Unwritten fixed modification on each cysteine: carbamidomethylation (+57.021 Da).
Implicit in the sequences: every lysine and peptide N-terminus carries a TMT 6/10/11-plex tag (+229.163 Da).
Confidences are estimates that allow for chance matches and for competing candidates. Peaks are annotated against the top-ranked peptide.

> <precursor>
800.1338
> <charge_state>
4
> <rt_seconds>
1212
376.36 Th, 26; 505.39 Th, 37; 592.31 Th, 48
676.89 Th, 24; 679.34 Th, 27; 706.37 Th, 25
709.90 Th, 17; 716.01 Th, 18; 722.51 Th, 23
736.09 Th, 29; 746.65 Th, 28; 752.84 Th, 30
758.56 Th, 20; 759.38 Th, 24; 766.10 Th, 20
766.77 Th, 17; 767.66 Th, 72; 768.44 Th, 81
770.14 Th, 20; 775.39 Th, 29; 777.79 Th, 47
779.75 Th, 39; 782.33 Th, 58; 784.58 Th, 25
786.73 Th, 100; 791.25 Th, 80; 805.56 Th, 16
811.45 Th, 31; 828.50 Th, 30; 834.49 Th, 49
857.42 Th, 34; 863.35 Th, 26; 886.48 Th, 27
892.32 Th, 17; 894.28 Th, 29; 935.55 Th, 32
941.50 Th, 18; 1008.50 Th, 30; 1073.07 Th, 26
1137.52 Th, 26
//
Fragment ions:
y1: 376.36
y2: 505.39
y3: 592.31
y4: 679.34
y13++: 935.55
b13++: 786.73
b15++: 1008.50
b16++: 1073.07
b17++: 1137.52
Suggested sequence: ISGSGSNSDM[Oxidation]M[Oxidation]ENSKEEGTSSSEK, probability 90%
Mods: oxidation on M10 and oxidation on M11
Calculated monoisotopic mass: 3196.4956 Da
Precursor mass error: +3.3 ppm
Backbone bonds with an ion: 9 of 23

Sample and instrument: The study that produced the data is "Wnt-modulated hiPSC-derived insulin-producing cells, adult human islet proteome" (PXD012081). The sample was taken from Homo sapiens. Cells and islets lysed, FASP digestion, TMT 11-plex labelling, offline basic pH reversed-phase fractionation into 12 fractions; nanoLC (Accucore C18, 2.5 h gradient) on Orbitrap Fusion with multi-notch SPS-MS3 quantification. Experimental condition: run type: fraction series; material: hiPSC-derived pancreatic endocrine cells and adult pancreatic islets (mixed in TMT pool); extract: basic pH reversed-phase peptide fraction. Peptides were generated by digestion with trypsin. Instrument used: Orbitrap Fusion. Fragmentation used: CID. Low-resolution MS/MS; allow 0.5 m/z on fragment masses.